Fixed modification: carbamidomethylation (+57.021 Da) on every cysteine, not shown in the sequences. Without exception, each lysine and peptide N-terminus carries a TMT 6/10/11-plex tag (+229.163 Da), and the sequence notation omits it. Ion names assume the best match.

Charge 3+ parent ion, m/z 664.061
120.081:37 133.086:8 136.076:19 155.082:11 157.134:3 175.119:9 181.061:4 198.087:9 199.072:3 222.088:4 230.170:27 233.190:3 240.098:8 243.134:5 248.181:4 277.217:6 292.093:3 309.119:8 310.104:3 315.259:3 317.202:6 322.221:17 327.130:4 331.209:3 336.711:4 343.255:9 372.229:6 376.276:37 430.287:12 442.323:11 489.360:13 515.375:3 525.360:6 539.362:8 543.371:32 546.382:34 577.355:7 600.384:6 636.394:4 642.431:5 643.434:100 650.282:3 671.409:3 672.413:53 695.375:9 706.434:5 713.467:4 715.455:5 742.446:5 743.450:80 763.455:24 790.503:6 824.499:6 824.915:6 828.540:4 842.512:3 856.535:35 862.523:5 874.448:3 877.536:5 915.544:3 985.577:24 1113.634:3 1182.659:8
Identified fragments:
376.28 → y1
489.36 → y2
546.38 → y3
643.43 → y4
322.22 → y4++
790.50 → y5
877.54 → y6
317.20 → b1
430.29 → b2
543.37 → b3
672.41 → b4
743.45 → b5
856.54 → b6
985.58 → b7
1113.63 → b8
525.36 → b3-H2O
1182.66 → b9-H2O
515.38 → a3
715.46 → a5
828.54 → a6
155.08 → PG internal
243.13 → LE internal
120.08 → F immonium
230.17 → cleaved tag
First choice: SLLEALEQSFPGIK
Reliability: 99%
Theoretical neutral mass: 1989.1552 Da
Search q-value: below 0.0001
Source protein: Uncharacterized protein (Synpcc7942_1781, Q31MA8)
Position in protein: 30-43
Protein's organism: Synechococcus elongatus
Measured neutral mass: 1989.161 Da
Order not shown by the fragments: none

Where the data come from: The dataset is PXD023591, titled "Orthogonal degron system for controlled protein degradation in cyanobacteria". Source organism: Synechococcus elongatus PCC 7942 = FACHB-805. Acetone precipitation, TFE-assisted reduction/alkylation, trypsin/LysC digestion, C18 StageTip cleanup, TMT labelling and pooling; nanoLC C18 125-min gradient on Q Exactive HF-X, top-15 HCD DDA. Sample details: strain: PCC 7942; method: TMT labelling, nanoLC-MS/MS Q Exactive HF-X, HCD DDA; mixed conditions: uninduced, 2 h induced, 4 h induced degron system (3 replicates each). The peptides come from proteins digested with trypsin.